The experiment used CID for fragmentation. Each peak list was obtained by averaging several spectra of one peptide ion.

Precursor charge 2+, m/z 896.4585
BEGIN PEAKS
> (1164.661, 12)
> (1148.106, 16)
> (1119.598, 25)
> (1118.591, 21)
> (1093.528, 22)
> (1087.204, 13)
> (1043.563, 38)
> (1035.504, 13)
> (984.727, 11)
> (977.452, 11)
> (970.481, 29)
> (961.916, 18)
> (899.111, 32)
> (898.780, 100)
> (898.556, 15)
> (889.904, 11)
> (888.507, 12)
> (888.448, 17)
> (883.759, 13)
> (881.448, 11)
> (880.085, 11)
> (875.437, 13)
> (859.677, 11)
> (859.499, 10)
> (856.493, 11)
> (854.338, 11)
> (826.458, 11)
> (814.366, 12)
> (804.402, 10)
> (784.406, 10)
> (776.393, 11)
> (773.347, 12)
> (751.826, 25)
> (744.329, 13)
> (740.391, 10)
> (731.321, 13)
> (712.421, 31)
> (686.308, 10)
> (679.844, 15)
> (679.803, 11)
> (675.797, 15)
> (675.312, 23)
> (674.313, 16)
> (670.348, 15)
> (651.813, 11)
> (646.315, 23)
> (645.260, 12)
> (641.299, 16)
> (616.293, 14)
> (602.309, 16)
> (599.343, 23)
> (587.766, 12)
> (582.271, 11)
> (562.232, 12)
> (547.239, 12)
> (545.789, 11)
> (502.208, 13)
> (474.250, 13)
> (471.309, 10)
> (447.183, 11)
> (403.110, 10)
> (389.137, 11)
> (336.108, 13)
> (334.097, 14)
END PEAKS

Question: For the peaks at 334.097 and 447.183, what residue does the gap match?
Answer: Observed 113.086, residue mass 113.084, matched to leucine or isoleucine (L/I).

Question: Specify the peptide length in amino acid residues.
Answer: 15 amino acid residues.

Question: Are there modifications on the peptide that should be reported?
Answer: Yes, modified as follows: oxidation on W8.

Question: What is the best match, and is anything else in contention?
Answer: SMDINLGW[+15.9949]FLEPVVR
Confidence: 99%

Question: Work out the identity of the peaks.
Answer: {"599.343": "y(5)", "712.421": "y(6)", "859.499": "y(7)", "1118.591": "y(9)", "334.097": "b(3)", "447.183": "b(4)", "674.313": "b(6)", "731.321": "b(7)", "1043.563": "y(8)-H2O", "646.315": "a(6)", "1119.598": "y(9) 13C"}

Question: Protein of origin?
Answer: 4-hydroxy-7-methoxy-3-oxo-3,4-dihydro-2H-1,4-benzoxazin-2-yl glucoside beta-D-glucosidase 2, chloroplastic (GLU2, Q41761), residues 332 to 346.

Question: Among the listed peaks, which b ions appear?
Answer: b3, b4, b6 and b7.

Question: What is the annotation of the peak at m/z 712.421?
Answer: The ion y(6) accounts for m/z 712.421: the last 6 residues (LEPVVR), charge 1+.

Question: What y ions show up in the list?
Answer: y5, y6, y7 and y9.